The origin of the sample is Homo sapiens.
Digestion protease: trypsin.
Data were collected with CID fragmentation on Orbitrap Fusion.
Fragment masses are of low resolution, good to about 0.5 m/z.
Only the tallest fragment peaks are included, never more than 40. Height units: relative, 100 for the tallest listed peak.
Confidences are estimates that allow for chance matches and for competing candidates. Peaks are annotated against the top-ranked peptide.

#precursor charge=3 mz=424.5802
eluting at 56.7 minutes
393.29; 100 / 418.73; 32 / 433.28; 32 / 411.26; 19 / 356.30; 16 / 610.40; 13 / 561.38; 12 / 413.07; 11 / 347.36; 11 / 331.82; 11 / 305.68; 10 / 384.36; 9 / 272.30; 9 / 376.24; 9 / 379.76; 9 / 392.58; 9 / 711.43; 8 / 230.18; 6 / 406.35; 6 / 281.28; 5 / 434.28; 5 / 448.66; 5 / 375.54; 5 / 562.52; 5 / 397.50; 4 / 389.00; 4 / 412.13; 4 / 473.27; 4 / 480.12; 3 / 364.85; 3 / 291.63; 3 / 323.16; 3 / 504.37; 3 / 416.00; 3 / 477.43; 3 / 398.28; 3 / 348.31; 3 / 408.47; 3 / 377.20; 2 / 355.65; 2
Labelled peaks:
305.68 b3 2+
331.82 y4 2+
347.36 b4-H2O 2+
356.30 b4 2+
376.24 y1
377.20 y1 iso1
406.35 b2-H2O
411.26 b5-H2O 2+
418.73 parent-H2O 3+
433.28 y2
434.28 y2 iso1
561.38 y3
562.52 y3 iso1
610.40 b3
711.43 b4
Match: (tmt)-HGWTQGK(tmt)
ID confidence: probable
Calculated monoisotopic mass: 1270.7188 Da | Precursor error: -0.0 ppm | Share of listed intensity explained: 47% | Bond coverage: 4 of 6 | From protein: G patch domain-containing protein 4 (GPATCH4, Q5T3I0) | Protein positions: 22-28 | Organism: Homo sapiens